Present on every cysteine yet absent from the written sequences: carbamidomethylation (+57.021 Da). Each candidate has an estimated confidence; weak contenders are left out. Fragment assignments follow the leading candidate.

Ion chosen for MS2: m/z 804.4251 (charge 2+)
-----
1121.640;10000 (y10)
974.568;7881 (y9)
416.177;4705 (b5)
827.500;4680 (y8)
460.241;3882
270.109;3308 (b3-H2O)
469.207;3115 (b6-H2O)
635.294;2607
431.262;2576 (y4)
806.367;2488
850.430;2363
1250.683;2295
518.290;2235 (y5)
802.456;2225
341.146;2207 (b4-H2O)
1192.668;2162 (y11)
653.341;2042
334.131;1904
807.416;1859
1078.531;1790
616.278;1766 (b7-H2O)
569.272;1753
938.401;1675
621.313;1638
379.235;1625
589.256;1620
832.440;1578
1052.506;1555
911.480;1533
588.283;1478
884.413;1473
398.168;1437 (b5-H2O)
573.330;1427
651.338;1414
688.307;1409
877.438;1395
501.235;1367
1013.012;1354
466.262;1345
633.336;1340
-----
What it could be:
  DATAGAFFPVLSLGNK (very likely, 90%)
Modified residues: none
Elemental formula: C74H114N18O22
Monoisotopic mass: 1606.8355 Da
Share of listed intensity explained: 48%
Bond coverage: 6 of 15
Measured neutral mass: 1606.836 Da
Order taken from the database: D1-G5, P9-L11, L13-K16

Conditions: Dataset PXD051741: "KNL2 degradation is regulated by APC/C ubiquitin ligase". Organism of origin: Arabidopsis thaliana. The sample: extract: IgG bead affinity purification, in-gel tryptic digest. The peptides come from proteins digested with trypsin. Acquired on maXis.